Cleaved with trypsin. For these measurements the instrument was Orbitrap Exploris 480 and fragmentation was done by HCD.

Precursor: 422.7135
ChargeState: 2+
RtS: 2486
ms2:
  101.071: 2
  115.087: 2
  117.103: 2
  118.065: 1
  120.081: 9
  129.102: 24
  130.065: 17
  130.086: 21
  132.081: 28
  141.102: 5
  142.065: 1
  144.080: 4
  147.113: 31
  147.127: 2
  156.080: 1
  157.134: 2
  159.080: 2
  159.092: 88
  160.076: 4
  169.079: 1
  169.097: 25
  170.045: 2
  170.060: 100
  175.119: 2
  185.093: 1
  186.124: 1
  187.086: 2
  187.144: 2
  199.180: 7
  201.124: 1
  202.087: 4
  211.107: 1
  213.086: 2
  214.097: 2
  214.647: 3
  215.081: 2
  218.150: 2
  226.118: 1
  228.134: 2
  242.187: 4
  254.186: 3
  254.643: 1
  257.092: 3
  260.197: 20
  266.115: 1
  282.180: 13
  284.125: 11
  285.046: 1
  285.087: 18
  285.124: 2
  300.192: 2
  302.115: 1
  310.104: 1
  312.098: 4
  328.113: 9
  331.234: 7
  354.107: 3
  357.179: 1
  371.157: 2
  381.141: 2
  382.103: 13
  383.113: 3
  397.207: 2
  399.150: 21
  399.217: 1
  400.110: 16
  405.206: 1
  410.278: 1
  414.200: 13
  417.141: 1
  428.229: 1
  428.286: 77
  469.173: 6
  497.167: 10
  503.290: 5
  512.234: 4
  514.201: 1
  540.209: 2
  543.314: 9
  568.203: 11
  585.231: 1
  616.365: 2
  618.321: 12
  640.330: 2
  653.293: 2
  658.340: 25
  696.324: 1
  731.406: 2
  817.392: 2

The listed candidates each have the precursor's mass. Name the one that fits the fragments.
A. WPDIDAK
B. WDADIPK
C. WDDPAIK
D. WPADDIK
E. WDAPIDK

Candidate C.

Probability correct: 99%
Peaks accounted for: {"y1": 147.113, "y2": 260.197, "y3": 331.234, "y4": 428.286, "y4^2": 214.647, "y5": 543.314, "y6": 658.340, "b2": 302.115, "b3": 417.141, "b5": 585.231, "y1-H2O": 129.102, "y1-NH3": 130.086, "y2-H2O": 242.187, "y4-H2O": 410.278, "y6-H2O": 640.330, "precursor-NH3^2": 414.200, "internal PAI": 282.180, "internal DPA": 284.125, "internal DDP": 328.113, "internal DPAI": 397.207, "internal DDPA": 399.150, "immonium W": 159.092}